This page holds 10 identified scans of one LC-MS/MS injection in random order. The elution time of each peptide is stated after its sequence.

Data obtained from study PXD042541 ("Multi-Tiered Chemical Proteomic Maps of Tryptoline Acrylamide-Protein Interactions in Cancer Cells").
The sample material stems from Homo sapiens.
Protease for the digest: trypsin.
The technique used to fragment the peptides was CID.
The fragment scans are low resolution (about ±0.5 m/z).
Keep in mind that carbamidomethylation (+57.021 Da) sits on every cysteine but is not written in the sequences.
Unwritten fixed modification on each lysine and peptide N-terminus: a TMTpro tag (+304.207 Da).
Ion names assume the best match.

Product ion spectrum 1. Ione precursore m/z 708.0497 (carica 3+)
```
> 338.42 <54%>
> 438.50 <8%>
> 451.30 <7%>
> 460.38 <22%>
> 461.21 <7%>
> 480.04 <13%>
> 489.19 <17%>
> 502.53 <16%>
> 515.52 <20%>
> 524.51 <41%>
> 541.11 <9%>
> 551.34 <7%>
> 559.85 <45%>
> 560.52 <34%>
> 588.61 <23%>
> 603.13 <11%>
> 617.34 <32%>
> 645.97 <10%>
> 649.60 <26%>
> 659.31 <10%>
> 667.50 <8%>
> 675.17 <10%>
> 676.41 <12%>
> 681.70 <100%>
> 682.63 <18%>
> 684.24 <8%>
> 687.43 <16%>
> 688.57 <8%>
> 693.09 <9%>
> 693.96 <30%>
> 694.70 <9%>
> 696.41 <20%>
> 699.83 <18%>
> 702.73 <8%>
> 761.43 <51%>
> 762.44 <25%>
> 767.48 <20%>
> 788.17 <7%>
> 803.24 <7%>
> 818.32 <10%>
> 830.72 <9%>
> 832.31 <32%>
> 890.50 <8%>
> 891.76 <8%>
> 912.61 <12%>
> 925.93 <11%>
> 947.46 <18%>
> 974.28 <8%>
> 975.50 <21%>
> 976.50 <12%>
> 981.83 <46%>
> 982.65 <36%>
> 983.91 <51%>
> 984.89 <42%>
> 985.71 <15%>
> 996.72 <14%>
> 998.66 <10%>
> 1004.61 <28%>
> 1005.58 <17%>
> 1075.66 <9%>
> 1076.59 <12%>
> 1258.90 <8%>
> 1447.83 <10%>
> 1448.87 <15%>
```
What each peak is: 460.38 (y4), 761.43 (y7 +GPF), 890.50 (y8 +E), 947.46 (y9 +G), 1004.61 (y10 +G), 1075.66 (y11 +A), 1447.83 (y15), 560.52 (b2 +RV), 338.42 (b3++ +D), 438.50 (b5++ +SI), 489.19 (b6++ +T), 524.51 (b7++ +A), 559.85 (b8++ +A), 588.61 (b9++ +G), 617.34 (b10++ +G), 681.70 (b11++ +E), 832.31 (b14++ +GPF), 687.43 (y6-NH3), 688.57 (y6-NH3 isotope), 1005.58 (y10 isotope)
Top candidate: RVDSITAAGGEGPFPTSR
Confidence in the match: confident, 99%
Other possibilities: none close
tR = 41.4 min

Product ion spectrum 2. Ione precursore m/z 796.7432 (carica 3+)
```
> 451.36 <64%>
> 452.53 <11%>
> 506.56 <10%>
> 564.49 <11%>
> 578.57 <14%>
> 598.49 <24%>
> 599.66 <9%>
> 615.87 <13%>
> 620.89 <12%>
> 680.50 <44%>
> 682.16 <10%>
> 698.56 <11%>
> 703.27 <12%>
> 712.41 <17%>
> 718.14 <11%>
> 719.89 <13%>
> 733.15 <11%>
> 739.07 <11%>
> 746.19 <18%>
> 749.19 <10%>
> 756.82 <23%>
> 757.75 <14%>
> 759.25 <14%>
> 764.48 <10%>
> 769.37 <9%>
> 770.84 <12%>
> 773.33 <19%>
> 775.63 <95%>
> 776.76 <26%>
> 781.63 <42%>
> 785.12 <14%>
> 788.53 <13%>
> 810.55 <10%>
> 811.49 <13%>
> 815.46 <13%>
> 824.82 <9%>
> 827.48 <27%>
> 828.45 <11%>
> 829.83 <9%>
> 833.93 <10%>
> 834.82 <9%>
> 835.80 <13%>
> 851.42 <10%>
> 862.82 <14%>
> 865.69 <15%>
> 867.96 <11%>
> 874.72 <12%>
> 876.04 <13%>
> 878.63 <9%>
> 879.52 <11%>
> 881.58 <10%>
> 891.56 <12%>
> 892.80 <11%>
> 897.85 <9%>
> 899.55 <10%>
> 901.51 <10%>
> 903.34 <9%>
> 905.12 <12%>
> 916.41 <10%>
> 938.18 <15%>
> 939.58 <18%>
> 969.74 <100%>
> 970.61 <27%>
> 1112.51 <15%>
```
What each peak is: 451.36 (y1 +K), 598.49 (y2 +F), 712.41 (y3 +N), 827.48 (y4 +D), 682.16 (y9++), 811.49 (b4), 939.58 (b5 +Q), 615.87 (b8++ +SFG), 680.50 (b9++ +E), 746.19 (b10++ +M), 781.63 (b11++ +A), 969.74 (b14++ +DNF), 452.53 (y1 isotope), 599.66 (y2 isotope), 828.45 (y4 isotope)
Top candidate: EYTLQSFGEMADNFK
Confidence in the match: confident, 99%
Other possibilities: none close
tR = 129.5 min

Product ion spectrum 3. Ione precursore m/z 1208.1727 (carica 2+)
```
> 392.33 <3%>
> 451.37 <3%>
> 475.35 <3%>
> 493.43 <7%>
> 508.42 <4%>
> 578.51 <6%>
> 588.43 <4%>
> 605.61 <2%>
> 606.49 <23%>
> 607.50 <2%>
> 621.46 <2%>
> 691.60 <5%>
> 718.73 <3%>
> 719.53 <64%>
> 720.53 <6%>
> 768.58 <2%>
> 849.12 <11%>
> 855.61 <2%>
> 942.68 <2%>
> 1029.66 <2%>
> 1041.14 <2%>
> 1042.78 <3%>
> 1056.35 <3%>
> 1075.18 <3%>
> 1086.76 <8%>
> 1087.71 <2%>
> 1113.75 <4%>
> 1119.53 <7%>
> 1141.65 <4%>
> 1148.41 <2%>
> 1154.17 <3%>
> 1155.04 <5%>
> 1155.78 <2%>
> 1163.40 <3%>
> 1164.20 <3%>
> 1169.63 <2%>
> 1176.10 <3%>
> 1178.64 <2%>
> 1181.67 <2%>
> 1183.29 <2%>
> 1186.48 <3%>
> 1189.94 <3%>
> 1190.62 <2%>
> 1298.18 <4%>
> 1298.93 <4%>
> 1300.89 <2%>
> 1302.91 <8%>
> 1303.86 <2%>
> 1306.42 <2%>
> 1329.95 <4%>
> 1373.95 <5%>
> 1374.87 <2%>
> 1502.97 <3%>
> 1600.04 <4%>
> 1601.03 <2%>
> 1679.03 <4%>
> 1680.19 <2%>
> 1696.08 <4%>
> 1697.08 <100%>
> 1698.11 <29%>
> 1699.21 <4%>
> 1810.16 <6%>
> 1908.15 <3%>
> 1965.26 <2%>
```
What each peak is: 451.37 (y1 +K), 508.42 (y2 +G), 768.58 (y4 +FL), 855.61 (y5 +S), 942.68 (y6 +S), 1029.66 (y7 +S), 1086.76 (y8 +G), 1302.91 (y10 +SE), 1373.95 (y11 +A), 1502.97 (y12 +E), 1600.04 (y13 +P), 1697.08 (y14 +P), 849.12 (y14++), 1810.16 (y15 +L), 392.33 (b1 +S), 493.43 (b2 +T), 606.49 (b3 +L), 719.53 (b4 +L), 1042.78 (b7 +PPE), 1113.75 (b8 +A), 1329.95 (b10 +SE), 1908.15 (b16), 1965.26 (b17 +G), 1679.03 (y14-H2O), 475.35 (b2-H2O), 588.43 (b3-H2O), 578.51 (a3), 691.60 (a4), 607.50 (b3 isotope), 720.53 (b4 isotope), 1087.71 (y8 isotope), 1303.86 (y10 isotope), 1374.87 (y11 isotope), 1601.03 (y13 isotope), 1680.19 (y14-H2O isotope), 1698.11 (y14 isotope)
Top candidate: STLLPPEASEGSSSFLGK
Confidence in the match: confident, 99%
Other possibilities: none close
tR = 107.3 min

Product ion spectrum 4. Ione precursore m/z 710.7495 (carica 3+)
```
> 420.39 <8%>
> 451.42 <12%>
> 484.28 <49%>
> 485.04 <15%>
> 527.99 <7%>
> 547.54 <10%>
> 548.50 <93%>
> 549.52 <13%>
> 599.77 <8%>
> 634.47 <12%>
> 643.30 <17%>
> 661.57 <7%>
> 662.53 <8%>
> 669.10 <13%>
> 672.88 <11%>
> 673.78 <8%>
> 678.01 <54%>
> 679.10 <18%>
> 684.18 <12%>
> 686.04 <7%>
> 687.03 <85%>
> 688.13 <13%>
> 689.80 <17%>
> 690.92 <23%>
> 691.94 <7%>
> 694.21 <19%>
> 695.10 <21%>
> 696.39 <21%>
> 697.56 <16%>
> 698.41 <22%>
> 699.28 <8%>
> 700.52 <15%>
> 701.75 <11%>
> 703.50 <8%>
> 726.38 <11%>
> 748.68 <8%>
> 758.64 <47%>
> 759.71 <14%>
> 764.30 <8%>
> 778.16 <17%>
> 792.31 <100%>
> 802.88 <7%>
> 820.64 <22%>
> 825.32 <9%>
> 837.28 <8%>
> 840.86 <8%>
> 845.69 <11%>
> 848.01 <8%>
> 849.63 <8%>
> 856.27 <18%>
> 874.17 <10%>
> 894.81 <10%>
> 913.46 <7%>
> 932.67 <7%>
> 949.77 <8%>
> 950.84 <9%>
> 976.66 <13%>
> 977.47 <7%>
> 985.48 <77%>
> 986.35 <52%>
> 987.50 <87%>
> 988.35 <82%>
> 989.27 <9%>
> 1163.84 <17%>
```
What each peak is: 451.42 (y1 +K), 548.50 (y2 +P), 661.57 (y3 +L), 758.64 (y4 +P), 845.69 (y5 +S), 932.67 (y6 +S), 1163.84 (y9 +SGS), 856.27 (y11++ +KD), 420.39 (b1 +D), 484.28 (b3++ +KD), 527.99 (b4++ +S), 599.77 (b6++ +GS), 687.03 (b8++ +SS), 792.31 (b10++ +PL), 840.86 (b11++ +P), 678.01 (b8-H2O++), 549.52 (y2 isotope), 759.71 (y4 isotope)
Top candidate: DKDSGSSSPLPK
Confidence in the match: confident, 99%
Other possibilities: none close
tR = 31.4 min

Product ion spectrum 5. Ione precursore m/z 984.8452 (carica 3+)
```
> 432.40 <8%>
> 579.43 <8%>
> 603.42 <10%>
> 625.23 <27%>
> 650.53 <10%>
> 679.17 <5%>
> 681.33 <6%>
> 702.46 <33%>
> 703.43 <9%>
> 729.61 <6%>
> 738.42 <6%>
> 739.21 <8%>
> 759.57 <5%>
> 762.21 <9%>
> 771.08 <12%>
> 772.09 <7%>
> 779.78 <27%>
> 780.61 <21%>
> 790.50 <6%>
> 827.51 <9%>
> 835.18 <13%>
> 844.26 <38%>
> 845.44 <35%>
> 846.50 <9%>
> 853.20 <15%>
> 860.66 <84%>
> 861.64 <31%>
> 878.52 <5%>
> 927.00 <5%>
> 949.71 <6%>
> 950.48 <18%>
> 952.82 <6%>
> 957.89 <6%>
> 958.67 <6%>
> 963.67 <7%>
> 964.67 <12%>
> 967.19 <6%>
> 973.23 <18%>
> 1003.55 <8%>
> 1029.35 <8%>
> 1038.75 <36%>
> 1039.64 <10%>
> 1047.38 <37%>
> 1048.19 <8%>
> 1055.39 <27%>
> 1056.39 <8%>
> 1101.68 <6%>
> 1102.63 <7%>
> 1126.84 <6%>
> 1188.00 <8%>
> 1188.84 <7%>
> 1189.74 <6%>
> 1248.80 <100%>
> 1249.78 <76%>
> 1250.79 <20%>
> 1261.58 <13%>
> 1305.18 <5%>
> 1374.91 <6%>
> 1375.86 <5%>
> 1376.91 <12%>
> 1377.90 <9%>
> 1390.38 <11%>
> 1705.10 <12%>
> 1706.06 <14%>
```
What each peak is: 432.40 (y4), 579.43 (y5 +F), 650.53 (y6 +A), 878.52 (y8 +VE), 1038.75 (y9 +C), 1248.80 (y11 +PI), 625.23 (y11++), 1376.91 (y12 +Q), 1047.38 (y20++), 603.42 (b3 +GQI), 702.46 (b4 +V), 759.57 (b5 +G), 860.66 (b6 +T), 957.89 (b7 +P), 1101.68 (b9 +GS), 1188.84 (b10 +S), 1374.91 (b12 +GE), 738.42 (b13++ +T), 1705.10 (b15 +TQ), 853.20 (b15++), 1188.00 (b21++), 1261.58 (b22++ +F), 729.61 (b13-H2O++), 844.26 (b15-H2O++), 1029.35 (b18-H2O++), 703.43 (b4 isotope), 861.64 (b6 isotope), 1039.64 (y9 isotope), 1189.74 (b10 isotope), 1249.78 (y11 isotope), 1375.86 (b12 isotope), 1377.90 (y12 isotope), 1706.06 (b15 isotope)
Top candidate: GQIVGTPGSSGETTQPICVEAFSGLR
Confidence in the match: confident, 99%
Other possibilities: none close
tR = 110.1 min

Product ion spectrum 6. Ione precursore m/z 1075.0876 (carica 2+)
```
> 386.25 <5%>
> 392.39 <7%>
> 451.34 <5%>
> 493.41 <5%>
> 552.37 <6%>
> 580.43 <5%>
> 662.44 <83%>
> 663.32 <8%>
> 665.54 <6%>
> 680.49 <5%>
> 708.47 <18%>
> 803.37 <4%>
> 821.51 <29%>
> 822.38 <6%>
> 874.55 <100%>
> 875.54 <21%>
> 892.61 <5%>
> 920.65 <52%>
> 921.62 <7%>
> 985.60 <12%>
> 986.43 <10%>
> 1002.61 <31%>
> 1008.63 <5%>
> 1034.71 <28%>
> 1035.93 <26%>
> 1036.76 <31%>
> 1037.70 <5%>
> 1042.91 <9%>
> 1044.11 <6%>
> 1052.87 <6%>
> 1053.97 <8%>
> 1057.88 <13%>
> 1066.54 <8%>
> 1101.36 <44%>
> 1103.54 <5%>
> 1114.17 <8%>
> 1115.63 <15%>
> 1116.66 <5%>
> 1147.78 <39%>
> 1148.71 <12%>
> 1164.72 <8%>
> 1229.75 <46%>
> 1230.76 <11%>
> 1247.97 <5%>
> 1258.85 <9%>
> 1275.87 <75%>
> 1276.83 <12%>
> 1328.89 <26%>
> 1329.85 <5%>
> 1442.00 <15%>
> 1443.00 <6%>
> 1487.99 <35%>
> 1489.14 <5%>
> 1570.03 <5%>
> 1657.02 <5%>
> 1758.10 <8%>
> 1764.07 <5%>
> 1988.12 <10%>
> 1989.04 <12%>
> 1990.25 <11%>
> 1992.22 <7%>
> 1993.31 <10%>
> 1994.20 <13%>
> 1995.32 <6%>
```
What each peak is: 386.25 (y3 +NPR), 662.44 (y5 +YI), 874.55 (y7 +PD), 1002.61 (y8 +Q), 1115.63 (y9 +L), 1229.75 (y10 +N), 1328.89 (y11 +V), 1442.00 (y12 +L), 1570.03 (y13 +Q), 1657.02 (y14 +S), 1758.10 (y15 +T), 392.39 (b1 +S), 493.41 (b2 +T), 580.43 (b3 +S), 708.47 (b4 +Q), 821.51 (b5 +L), 920.65 (b6 +V), 1034.71 (b7 +N), 1147.78 (b8 +L), 1275.87 (b9 +Q), 1487.99 (b11 +PD), 1764.07 (b13 +YI), 985.60 (y8-NH3), 1258.85 (b9-NH3), 552.37 (a3), 680.49 (a4), 892.61 (a6), 663.32 (y5 isotope), 822.38 (b5 isotope), 875.54 (y7 isotope), 921.62 (b6 isotope), 1116.66 (y9 isotope), 1148.71 (b8 isotope), 1230.76 (y10 isotope), 1276.83 (b9 isotope), 1329.85 (y11 isotope), 1443.00 (y12 isotope), 1489.14 (b11 isotope)
Top candidate: STSQLVNLQPDYINPR
Confidence in the match: confident, 99%
Other possibilities: none close
tR = 81.9 min

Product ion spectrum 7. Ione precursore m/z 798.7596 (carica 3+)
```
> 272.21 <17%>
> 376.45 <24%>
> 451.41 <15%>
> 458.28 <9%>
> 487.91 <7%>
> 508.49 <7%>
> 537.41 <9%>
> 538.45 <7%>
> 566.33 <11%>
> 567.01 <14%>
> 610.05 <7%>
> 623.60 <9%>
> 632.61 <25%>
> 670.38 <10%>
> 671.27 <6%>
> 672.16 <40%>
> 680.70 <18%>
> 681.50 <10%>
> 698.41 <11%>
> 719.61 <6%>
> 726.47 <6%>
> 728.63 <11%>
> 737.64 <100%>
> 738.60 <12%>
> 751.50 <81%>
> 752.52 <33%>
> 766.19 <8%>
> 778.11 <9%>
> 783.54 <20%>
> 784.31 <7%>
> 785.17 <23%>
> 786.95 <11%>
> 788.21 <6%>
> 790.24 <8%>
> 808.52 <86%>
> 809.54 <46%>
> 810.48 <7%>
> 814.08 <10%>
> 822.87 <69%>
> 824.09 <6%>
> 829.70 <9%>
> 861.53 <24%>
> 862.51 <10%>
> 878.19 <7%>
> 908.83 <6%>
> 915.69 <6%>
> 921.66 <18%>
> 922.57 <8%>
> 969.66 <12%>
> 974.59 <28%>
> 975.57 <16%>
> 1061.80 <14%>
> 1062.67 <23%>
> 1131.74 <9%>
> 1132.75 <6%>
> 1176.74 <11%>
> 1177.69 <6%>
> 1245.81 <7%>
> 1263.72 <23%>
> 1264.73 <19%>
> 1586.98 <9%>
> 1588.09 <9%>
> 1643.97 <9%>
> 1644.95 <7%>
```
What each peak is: 272.21 (y2 +PR), 458.28 (y4 +GE), 751.50 (y7 +PPV), 376.45 (y7++), 808.52 (y8 +G), 921.66 (y9 +L), 1131.74 (y11 +PL), 566.33 (y11++), 610.05 (y12++ +S), 698.41 (b3 +ETY), 861.53 (b4 +Y), 974.59 (b5 +L), 487.91 (b5++), 1176.74 (b7 +SD), 1263.72 (b8 +S), 632.61 (b8++), 737.64 (b10++ +PL), 1586.98 (b11 +L), 1643.97 (b12 +G), 822.87 (b12++), 1245.81 (b8-H2O), 672.16 (b9-H2O++), 728.63 (b10-H2O++), 785.17 (b11-H2O++), 670.38 (a3), 752.52 (y7 isotope), 809.54 (y8 isotope), 862.51 (b4 isotope), 922.57 (y9 isotope), 975.57 (b5 isotope), 1132.75 (y11 isotope), 1177.69 (b7 isotope), 1264.73 (b8 isotope), 1588.09 (b11 isotope), 1644.95 (b12 isotope)
Top candidate: ETYYLSDSPLLGPPVGEPR
Confidence in the match: confident, 99%
Other possibilities: none close
tR = 116.4 min

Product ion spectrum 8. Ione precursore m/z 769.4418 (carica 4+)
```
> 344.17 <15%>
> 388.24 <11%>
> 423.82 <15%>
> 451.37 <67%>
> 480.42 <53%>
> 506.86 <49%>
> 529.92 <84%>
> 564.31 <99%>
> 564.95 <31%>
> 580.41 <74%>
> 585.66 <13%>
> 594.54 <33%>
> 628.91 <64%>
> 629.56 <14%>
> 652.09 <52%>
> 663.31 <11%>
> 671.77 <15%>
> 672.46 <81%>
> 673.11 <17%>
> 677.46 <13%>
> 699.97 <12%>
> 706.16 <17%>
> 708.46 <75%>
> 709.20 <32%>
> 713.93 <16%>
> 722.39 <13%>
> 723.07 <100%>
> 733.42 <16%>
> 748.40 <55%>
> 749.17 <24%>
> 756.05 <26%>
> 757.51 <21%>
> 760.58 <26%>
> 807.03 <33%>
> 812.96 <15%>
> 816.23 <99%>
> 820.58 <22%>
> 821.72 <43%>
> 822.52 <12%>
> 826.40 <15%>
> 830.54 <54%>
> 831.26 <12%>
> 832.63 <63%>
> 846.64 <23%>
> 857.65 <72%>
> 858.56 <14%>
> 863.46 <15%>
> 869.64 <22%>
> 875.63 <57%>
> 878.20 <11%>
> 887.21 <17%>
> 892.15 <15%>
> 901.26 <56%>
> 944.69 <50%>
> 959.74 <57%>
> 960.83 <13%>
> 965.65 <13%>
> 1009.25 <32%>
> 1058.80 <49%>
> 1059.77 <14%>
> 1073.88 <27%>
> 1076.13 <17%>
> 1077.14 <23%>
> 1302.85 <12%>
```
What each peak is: 451.37 (y1 +K), 580.41 (y2 +E), 506.86 (y3++ +K), 628.91 (y5++ +ED), 672.46 (y6++ +S), 723.07 (y7++ +T), 830.54 (y9++ +QS), 887.21 (y10++ +L), 944.69 (y11++ +D), 1009.25 (y12++ +E), 733.42 (b4), 846.64 (b5 +L), 959.74 (b6 +I), 1302.85 (b9 +VED), 652.09 (b9++), 708.46 (b10++ +L), 816.23 (b12++ +QS), 878.20 (y10-H2O++), 807.03 (b12-H2O++), 901.26 (b14-H2O++), 965.65 (b15-H2O++), 857.65 (y17+++ or b13-H2O++), 1058.80 (y13++ or b7), 960.83 (b6 isotope)
Top candidate: TVLDLIVEDLQSTSEDKEK
Confidence in the match: confident, 99%
Other possibilities: none close
tR = 171.7 min

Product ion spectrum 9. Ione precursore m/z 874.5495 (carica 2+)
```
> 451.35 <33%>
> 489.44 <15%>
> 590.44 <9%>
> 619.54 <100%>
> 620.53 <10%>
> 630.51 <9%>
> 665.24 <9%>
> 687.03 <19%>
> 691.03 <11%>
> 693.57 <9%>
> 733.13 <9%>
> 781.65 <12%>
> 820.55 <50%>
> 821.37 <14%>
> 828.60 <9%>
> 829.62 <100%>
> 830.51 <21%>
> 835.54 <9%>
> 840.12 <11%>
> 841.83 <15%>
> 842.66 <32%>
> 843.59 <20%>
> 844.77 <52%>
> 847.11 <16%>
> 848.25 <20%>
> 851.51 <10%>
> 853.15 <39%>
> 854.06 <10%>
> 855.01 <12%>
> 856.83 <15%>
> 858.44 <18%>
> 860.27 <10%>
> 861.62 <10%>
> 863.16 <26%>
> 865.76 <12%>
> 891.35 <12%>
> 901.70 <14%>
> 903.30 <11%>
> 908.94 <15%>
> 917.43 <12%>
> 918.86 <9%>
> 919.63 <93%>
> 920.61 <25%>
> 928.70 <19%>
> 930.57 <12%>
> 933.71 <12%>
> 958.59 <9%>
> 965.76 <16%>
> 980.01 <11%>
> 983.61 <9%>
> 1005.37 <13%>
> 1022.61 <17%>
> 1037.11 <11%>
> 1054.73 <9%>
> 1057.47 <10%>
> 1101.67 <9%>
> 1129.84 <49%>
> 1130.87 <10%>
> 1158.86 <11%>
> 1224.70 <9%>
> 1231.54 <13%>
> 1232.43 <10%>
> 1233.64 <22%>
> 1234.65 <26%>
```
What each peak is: 451.35 (y1 +K), 619.54 (y3 +PA), 829.62 (y5 +PI), 928.70 (y6 +V), 1158.86 (y8 +TE), 630.51 (y9++ +T), 687.03 (y10++ +L), 489.44 (b2 +AL), 590.44 (b3 +T), 820.55 (b5 +TE), 919.63 (b6 +V), 1129.84 (b8 +PI), 901.70 (b6-H2O), 865.76 (precursor-H2O++), 620.53 (y3 isotope), 821.37 (b5 isotope), 830.51 (y5 isotope), 920.61 (b6 isotope), 1130.87 (b8 isotope)
Top candidate: ALTTEVPIPAK
Confidence in the match: confident, 99%
Other possibilities: none close
tR = 87.7 min

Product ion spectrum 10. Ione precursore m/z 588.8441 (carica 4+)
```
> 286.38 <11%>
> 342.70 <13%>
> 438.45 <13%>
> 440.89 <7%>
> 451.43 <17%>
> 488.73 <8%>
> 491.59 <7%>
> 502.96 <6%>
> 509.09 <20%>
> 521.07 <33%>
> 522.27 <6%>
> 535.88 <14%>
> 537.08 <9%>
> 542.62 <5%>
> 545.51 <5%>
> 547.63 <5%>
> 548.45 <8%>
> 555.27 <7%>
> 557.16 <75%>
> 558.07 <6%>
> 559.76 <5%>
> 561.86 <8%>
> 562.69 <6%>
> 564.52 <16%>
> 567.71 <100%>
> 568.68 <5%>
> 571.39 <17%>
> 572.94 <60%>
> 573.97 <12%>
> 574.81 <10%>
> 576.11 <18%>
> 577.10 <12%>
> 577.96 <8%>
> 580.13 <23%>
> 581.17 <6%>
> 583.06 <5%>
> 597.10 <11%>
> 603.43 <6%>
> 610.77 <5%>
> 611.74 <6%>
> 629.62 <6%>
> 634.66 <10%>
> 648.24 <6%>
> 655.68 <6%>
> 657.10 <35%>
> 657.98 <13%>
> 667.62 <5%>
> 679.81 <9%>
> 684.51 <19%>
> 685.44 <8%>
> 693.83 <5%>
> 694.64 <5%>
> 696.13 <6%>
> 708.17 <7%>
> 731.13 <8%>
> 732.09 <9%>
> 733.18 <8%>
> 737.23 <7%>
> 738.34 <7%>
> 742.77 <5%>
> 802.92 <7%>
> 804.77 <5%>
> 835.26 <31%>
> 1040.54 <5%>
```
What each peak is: 451.43 (y1 +K), 1040.54 (y6), 521.07 (y6++), 737.23 (y7++ +K), 835.26 (y9++ +PV), 557.16 (y9+++), 571.39 (b2 +EH), 286.38 (b2++), 684.51 (b3 +L), 342.70 (b3++), 657.10 (b6++ +PVK), 438.45 (b6+++), 509.09 (b8+++ +PD), 685.44 (b3 isotope)
Top candidate: EHLPVKPDTM(ox)EK
Confidence in the match: confident, 99%
Other possibilities: none close
tR = 31.6 min